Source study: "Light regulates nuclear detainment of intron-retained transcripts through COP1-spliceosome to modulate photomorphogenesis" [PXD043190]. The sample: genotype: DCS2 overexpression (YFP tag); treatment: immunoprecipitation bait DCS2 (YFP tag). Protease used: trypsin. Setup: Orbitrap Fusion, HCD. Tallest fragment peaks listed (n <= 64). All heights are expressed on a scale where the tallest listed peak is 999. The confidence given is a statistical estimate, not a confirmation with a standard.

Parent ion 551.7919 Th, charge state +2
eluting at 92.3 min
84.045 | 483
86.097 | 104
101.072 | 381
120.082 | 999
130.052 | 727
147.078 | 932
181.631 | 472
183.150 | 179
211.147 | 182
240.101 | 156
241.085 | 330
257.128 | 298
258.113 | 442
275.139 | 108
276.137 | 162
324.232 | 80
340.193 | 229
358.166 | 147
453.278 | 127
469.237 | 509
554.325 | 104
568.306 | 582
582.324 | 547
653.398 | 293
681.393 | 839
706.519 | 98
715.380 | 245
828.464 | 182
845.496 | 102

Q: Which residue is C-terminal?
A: That is glutamine (Q).

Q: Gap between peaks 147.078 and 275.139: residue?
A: Gap of 128.061 observed, consistent with residue mass 128.059 for glutamine (Q).

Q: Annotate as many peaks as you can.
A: y1 +Q 147.078, y2 +Q 275.139, b2 +IP 211.147, b3 +I 324.232, b4 +E 453.278, b5 +E 582.324, b6 +V 681.393, b7 +F 828.464, y1-NH3 130.052, y2-H2O 257.128, y2-NH3 258.113, a2 183.150, a5 554.325, a6 653.398, FQ internal 276.137, PIE internal 340.193, EEV internal 358.166, PIEE internal 469.237, PIEEV internal 568.306, PIEEVF internal 715.380, immonium E-H2O 84.045, immonium L/I 86.097, immonium Q 101.072, immonium F 120.082

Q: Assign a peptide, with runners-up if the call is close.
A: IPIEEVFQQ
How sure: 0.99

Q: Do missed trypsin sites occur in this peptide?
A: Zero missed sites.

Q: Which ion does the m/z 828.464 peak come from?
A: m/z 828.464 corresponds to b7, i.e. the first 7 residues (IPIEEVF), charge 1+.

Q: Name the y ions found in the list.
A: y1 and y2.

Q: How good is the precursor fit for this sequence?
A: Error in ppm: -1.2 (calculated m/z 551.7926).